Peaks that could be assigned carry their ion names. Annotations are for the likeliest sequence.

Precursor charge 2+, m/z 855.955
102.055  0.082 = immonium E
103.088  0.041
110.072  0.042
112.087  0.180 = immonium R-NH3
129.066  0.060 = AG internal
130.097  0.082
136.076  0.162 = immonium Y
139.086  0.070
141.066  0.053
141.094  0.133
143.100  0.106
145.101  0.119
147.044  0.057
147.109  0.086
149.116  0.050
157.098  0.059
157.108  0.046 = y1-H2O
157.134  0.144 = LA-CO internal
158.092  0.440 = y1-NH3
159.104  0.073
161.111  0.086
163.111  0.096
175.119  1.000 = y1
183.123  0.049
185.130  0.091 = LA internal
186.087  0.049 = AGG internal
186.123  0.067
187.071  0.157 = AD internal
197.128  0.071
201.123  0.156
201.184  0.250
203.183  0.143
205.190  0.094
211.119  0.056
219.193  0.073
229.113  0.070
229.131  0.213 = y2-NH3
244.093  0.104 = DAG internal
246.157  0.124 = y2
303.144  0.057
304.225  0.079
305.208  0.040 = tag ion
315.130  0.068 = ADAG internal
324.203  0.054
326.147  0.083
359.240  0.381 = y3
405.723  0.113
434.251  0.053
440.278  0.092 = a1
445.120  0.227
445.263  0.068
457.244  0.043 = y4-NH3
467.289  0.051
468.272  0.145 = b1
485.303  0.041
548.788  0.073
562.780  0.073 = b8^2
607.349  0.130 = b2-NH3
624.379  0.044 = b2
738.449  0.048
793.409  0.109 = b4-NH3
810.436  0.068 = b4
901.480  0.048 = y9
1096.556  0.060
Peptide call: (+304.21)-YRADAGGELDLAR (prob. 99%)
Backbone bonds with an ion: 7 of 12
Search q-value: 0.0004
Protein: Acyl-coenzyme A thioesterase 2, mitochondrial (Acot2, O55171)
Location: 93-105
Residues whose order the peaks leave open: A3-D4, A5-E8, L9-D10

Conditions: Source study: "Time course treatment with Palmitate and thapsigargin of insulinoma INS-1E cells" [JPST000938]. The analysed material came from Rattus rattus. Digest: trypsin. How were the spectra acquired? On LTQ Orbitrap Velos, using HCD.